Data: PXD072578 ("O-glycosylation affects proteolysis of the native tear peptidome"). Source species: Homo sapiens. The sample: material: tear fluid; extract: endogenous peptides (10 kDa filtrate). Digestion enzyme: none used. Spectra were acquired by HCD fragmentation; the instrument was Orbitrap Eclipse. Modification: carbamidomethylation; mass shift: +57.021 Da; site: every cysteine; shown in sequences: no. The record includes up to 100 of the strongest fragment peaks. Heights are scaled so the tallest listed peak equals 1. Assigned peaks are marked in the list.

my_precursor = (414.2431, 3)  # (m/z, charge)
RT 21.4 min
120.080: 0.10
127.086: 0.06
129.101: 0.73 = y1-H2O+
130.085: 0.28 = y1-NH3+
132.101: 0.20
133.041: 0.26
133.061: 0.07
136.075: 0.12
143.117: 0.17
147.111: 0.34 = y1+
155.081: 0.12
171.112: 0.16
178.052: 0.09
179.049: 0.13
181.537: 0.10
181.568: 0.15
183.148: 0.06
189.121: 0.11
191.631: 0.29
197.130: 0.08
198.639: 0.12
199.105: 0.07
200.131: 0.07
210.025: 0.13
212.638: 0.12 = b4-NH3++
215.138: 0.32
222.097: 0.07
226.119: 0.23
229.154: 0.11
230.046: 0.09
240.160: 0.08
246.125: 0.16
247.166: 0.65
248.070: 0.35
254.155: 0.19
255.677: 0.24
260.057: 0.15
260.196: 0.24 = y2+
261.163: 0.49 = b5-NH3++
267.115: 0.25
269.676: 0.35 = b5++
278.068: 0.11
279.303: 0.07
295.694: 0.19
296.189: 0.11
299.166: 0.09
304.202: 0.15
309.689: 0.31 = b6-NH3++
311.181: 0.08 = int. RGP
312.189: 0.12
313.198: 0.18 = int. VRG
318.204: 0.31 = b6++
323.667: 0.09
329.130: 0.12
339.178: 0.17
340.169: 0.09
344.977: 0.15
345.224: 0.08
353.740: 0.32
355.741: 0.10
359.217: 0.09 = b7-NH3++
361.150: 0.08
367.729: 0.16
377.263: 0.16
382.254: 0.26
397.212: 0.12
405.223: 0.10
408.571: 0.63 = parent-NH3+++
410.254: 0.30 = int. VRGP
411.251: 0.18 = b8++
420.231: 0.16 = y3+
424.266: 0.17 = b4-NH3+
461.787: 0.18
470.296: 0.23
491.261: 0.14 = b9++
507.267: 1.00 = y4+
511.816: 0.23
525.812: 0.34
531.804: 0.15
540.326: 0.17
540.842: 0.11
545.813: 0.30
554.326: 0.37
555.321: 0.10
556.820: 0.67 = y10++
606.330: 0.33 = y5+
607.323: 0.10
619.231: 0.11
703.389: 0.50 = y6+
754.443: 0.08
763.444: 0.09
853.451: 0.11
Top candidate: KVRGPPVSCIK
Est. probability: 99%
Modifications: only the fixed ones
Formula: C54H97N17O14S
Calculated monoisotopic mass: 1239.7122 Da
Matched intensity: 41%
Bonds covered: 7 of 10
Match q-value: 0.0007
Protein match: Lactotransferrin (LTF, P02788)
Residues: 47-57
Observed mass: 1239.707 Da